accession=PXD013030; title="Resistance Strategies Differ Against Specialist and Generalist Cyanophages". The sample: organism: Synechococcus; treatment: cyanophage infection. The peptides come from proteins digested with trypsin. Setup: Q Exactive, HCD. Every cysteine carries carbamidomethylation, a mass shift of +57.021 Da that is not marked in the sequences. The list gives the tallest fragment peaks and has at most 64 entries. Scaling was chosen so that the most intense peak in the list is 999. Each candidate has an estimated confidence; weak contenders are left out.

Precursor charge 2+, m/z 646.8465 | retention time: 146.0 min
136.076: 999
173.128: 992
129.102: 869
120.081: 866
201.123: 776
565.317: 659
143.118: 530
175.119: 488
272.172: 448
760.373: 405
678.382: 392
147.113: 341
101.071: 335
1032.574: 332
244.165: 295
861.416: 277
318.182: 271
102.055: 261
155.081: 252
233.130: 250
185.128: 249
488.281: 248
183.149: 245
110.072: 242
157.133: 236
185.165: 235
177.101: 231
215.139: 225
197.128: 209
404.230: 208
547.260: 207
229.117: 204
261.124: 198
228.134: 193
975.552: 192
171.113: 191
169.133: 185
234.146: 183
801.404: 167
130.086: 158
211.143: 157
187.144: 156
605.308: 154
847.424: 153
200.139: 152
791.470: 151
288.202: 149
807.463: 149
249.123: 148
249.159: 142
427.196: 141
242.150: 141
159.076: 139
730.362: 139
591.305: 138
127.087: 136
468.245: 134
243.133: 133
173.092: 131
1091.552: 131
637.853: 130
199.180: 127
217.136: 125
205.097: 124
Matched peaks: 129.102: y1-H2O, 130.086: y1-NH3, 136.076: immonium Y, 147.113: y1, 233.130: a2, 234.146: y2, 261.124: b2, 468.245: y4, 488.281: y9 2+, 565.317: y11 2+, 678.382: y6, 791.470: y7, 975.552: y9, 1032.574: y10
Ranked matches:
  YPGPSLPIYASK | 0.99
Mods: none
Error: -2.2 ppm
Explained intensity: 29%
Bond coverage: 8 of 11